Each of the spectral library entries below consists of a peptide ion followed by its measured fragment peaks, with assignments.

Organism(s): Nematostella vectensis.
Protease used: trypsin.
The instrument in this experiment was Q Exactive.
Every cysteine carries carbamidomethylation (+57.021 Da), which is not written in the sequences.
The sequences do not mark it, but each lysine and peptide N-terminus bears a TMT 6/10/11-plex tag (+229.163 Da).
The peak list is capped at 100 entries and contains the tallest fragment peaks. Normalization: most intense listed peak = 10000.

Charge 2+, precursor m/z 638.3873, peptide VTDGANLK
110.071:339 / 112.087:207 / 115.086:120 / 136.075:125 / 140.046:136 /
158.092:233 / 158.135:376 / 173.149:200 / 175.118:726 / 175.155:212 /
176.159:1180 / 186.152:141 / 188.159:748 / 219.146:173 / 229.165:183 /
229.185:149 / 230.169:10000 (cleaved tag) / 243.107:142 (int GAN) / 245.123:197 / 248.180:228 /
262.150:185 / 301.242:2361 (a1) / 313.242:158 / 315.258:472 / 317.201:130 /
329.237:2966 (b1) / 342.139:113 / 343.253:485 / 359.165:193 / 376.274:3015 (y1) /
386.259:318 / 402.290:214 (a2) / 412.275:108 (b2-H2O) / 430.285:1240 (b2) / 433.295:122 /
447.312:132 / 473.326:222 / 487.306:116 / 489.358:980 (y2) / 501.285:129 /
517.316:393 (a3) / 530.652:282 / 545.311:4382 (b3) / 558.343:129 / 559.819:216 /
574.333:368 (a4) / 586.375:179 (y3-NH3) / 602.332:573 (b4) / 603.400:1021 (y3) / 614.366:148 /
616.370:418 / 619.358:105 / 623.360:180 / 645.375:381 (a5) / 657.410:139 (y4-NH3) /
673.368:879 (b5) / 674.436:404 (y4) / 685.405:292 / 689.359:108 / 690.396:128 /
714.433:179 (y5-NH3) / 731.458:4250 (y5) / 742.388:108 / 758.412:132 / 759.413:515 (a6) /
768.446:150 / 786.453:272 / 787.406:1494 (b6) / 790.404:352 / 828.473:112 (y6-H2O) /
846.488:1132 (y6) / 872.499:302 (a7) / 900.491:976 (b7) / 903.508:133 / 918.507:508 /
929.522:100 (y7-H2O) / 930.500:189 (y7-NH3) / 932.476:261 / 933.478:820 / 947.532:2991 (y7) /
961.509:170 / 1014.580:158 / 1045.555:106 / 1046.602:1140 / 1074.609:155 /
1088.606:106 / 1099.622:140 / 1100.616:1063 / 1103.597:206 / 1117.639:2233 /
1118.634:7803 / 1121.605:720 / 1257.747:975
ID confidence: 0.99

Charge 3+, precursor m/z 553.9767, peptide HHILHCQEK
100.103:175 / 110.071:10000 (imm H) / 116.016:171 / 133.042:607 (imm C(cam)) / 136.075:134 /
138.066:167 / 140.047:221 / 144.011:134 / 155.092:528 / 158.135:990 /
166.061:432 / 175.118:243 / 176.159:1614 / 178.064:396 / 180.076:138 /
188.159:562 / 223.155:1237 (int HI-CO) / 230.169:5215 (cleaved tag) / 234.123:392 / 247.196:157 /
248.180:521 / 251.149:1244 (int HI) / 270.101:224 (int HC-CO) / 281.069:132 / 288.216:168 /
289.095:306 (int CQ) / 298.096:757 (int HC) / 309.146:192 / 312.193:150 / 317.134:263 /
326.191:187 / 339.233:648 (a1) / 346.222:291 / 347.158:165 / 364.233:132 (int HIL) /
367.228:2942 (b1) / 367.708:126 / 369.209:765 / 376.274:2676 (y1) / 381.248:588 /
392.224:227 / 399.708:174 / 408.143:182 / 411.179:166 (int LHC) / 433.295:380 /
460.295:214 / 468.769:228 / 474.794:222 / 476.291:285 (a2) / 487.307:316 (y2-H2O) /
504.286:6929 (b2) / 504.326:179 / 505.316:1771 (y2) / 513.811:1809 / 522.313:574 /
533.300:161 / 545.300:140 / 552.307:360 / 561.354:159 / 589.375:1486 (a3) /
615.365:340 (y3-H2O) / 616.347:867 (y3-NH3) / 617.370:4473 (b3) / 631.703:664 / 636.277:200 /
685.719:339 / 701.408:142 / 702.455:420 (a4) / 730.453:2810 (b4) / 743.381:150 /
773.331:235 / 775.392:163 (y4-H2O) / 776.377:393 (y4-NH3) / 789.483:674 / 793.404:3992 (y4) /
839.516:987 (a5) / 867.510:655 (b5) / 878.439:132 / 884.537:179 / 923.540:253 /
930.463:2910 (y5) / 948.048:131 / 949.475:383 / 950.480:908 / 951.530:286 /
951.576:502 / 999.543:231 (a6) / 1026.114:1941 / 1027.539:233 (b6) / 1043.545:704 (y6) /
1105.614:425 / 1107.139:2048 / 1155.600:130 (b7) / 1156.616:155 / 1165.694:264 /
1262.743:929 / 1293.688:247 (y8) / 1448.800:213 / 1502.781:472 / 1533.886:445
ID confidence: 0.99

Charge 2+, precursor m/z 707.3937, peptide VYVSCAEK
100.103:188 / 110.071:275 / 136.075:285 (imm Y) / 140.046:307 / 158.135:363 /
169.133:145 / 175.118:114 / 175.156:260 / 176.159:1508 / 188.159:912 /
197.128:190 / 219.146:151 / 229.166:187 / 229.184:112 / 230.169:10000 (cleaved tag) /
235.143:234 (int YV-CO) / 248.069:107 (int SC) / 248.180:187 / 263.138:149 (int YV) / 268.164:398 /
289.206:453 / 301.242:3142 (a1) / 313.242:180 / 317.201:1224 / 328.234:105 /
328.253:141 / 329.237:4609 (b1) / 330.269:139 / 376.274:2939 (y1) / 447.311:132 /
464.305:591 (a2) / 485.327:168 / 487.304:101 (y2-H2O) / 492.300:3501 (b2) / 504.333:338 /
513.321:310 / 516.346:111 / 544.341:334 / 556.363:137 / 563.374:629 (a3) /
572.315:134 / 576.354:970 (y3) / 579.256:111 / 584.358:872 / 591.368:1918 (b3) /
628.828:166 / 650.406:119 (a4) / 655.431:125 / 666.287:327 / 678.400:836 (b4) /
683.426:468 / 729.444:1421 / 736.383:1057 (y4) / 747.421:118 / 765.356:159 /
805.404:159 (y5-H2O) / 810.434:347 (a5) / 818.456:128 / 820.420:169 (b5-H2O) / 823.415:3147 (y5) /
828.508:106 / 829.513:212 / 838.429:621 (b5) / 881.471:163 (a6) / 900.552:134 /
909.466:635 (b6) / 922.483:1484 (y6) / 928.418:325 / 1009.620:920 / 1010.512:200 (a7) /
1038.509:824 (b7) / 1055.533:113 / 1056.521:367 / 1067.536:116 (y7-H2O) / 1085.546:3101 (y7) /
1096.671:257 / 1099.520:170 / 1184.612:821 / 1238.630:418 / 1255.643:1394 /
1256.646:5376 / 1322.766:181 / 1395.761:377
ID confidence: 0.99

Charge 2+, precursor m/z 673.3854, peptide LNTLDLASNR
100.103:267 / 101.071:216 / 102.055:444 / 110.071:1926 / 112.087:948 (imm R-NH3) /
113.071:215 / 115.087:369 / 116.070:304 / 120.081:922 / 136.075:613 /
140.047:1207 / 157.072:227 / 158.092:1092 (y1-NH3) / 158.136:364 / 168.065:234 /
173.128:268 / 174.054:440 / 175.118:4165 (y1) / 176.159:1678 / 188.159:1061 /
201.123:222 (int LD-CO) / 202.081:351 (int SN) / 216.097:208 (int NT) / 229.117:299 (int LD) / 229.166:388 /
229.186:231 / 230.169:10000 (cleaved tag) / 238.154:323 / 248.180:612 / 255.108:533 /
266.077:321 / 272.134:1016 (y2-NH3) / 289.161:336 (y2) / 315.258:1864 (a1) / 336.216:415 /
342.139:516 / 342.250:333 / 343.253:3428 (b1) / 344.212:460 / 359.166:650 (y3-NH3) /
359.212:251 / 369.209:289 / 376.193:488 (y3) / 376.275:1648 / 393.731:414 /
413.177:215 / 415.286:229 / 429.301:331 (a2) / 430.204:276 (y4-NH3) / 441.319:321 /
443.280:632 / 447.230:510 (y4) / 447.312:272 / 456.337:541 / 457.296:1028 (b2) /
459.283:2661 / 473.327:1027 / 475.306:210 / 476.310:429 / 490.252:337 /
530.348:455 (a3) / 543.287:413 (y5-NH3) / 558.343:1464 (b3) / 560.314:6602 (y5) / 562.353:287 /
570.379:561 / 573.280:783 / 587.341:762 / 588.344:2810 / 590.347:542 /
598.368:268 / 602.334:547 / 640.315:410 / 643.432:237 (a4) / 651.369:500 /
652.046:401 / 658.378:369 / 659.406:323 / 671.426:944 (b4) / 675.339:552 (y6) /
686.365:261 / 693.446:511 / 728.478:220 / 769.426:293 (b5-NH3) / 786.453:7427 (b5) /
788.424:878 (y7) / 872.430:215 / 889.472:699 (y8) / 899.537:1530 (b6) / 917.476:840 /
970.576:1356 (b7) / 986.482:401 (y9-NH3) / 1003.513:2369 (y9) / 1039.597:357 (b8-H2O) / 1057.606:480 (b8) /
1116.599:1072 / 1170.614:1016 / 1187.637:2092 / 1188.633:7793 / 1327.748:1339
ID confidence: 0.99

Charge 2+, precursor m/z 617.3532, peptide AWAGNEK
100.103:216 / 101.071:219 / 101.115:119 / 102.055:125 (imm E) / 110.071:522 /
112.087:304 / 120.081:399 / 133.043:218 / 136.075:130 / 140.047:209 /
156.076:129 / 158.135:527 / 159.091:262 (imm W) / 175.118:280 / 176.159:1708 /
188.159:1013 / 229.166:138 / 229.185:115 / 230.169:10000 (cleaved tag) / 247.195:169 /
248.180:529 / 273.211:1993 (a1) / 287.190:111 / 301.206:3962 (b1) / 313.242:198 /
316.217:212 / 330.268:169 / 343.253:226 / 344.212:578 / 362.205:578 /
376.274:3513 (y1) / 390.200:963 / 417.241:185 / 430.284:149 / 433.293:127 /
445.260:335 / 458.279:177 / 459.289:872 (a2) / 473.328:1038 / 477.320:160 /
487.284:1937 (b2) / 501.321:232 / 502.281:234 / 505.316:518 (y2) / 516.301:145 /
518.310:170 / 519.252:231 / 528.299:215 / 530.325:409 (a3) / 543.365:156 /
546.307:1177 / 550.229:195 / 553.315:179 / 558.322:1234 (b3) / 560.333:235 /
563.840:187 / 573.322:117 / 574.374:2437 / 586.846:127 / 587.372:184 /
589.358:265 / 590.287:272 / 595.370:346 / 600.383:125 / 602.328:163 (y3-NH3) /
608.869:327 / 615.342:546 (b4) / 619.359:503 (y3) / 631.394:276 / 641.382:217 /
659.337:121 / 659.391:715 / 675.453:119 / 676.381:2223 (y4) / 687.454:152 /
697.295:207 / 701.388:183 (a5) / 729.386:726 (b5) / 744.491:178 / 747.417:2302 (y5) /
759.400:168 / 768.333:243 / 776.369:309 / 789.508:228 / 830.430:260 (a6) /
843.547:432 / 847.397:146 / 858.421:809 (b6) / 876.435:649 / 889.541:131 /
896.379:143 / 916.461:157 (y6-NH3) / 919.438:221 / 933.497:2354 (y6) / 1004.526:1221 /
1046.534:150 / 1058.534:680 / 1075.558:2346 / 1076.559:7378 / 1215.665:309
ID confidence: 0.99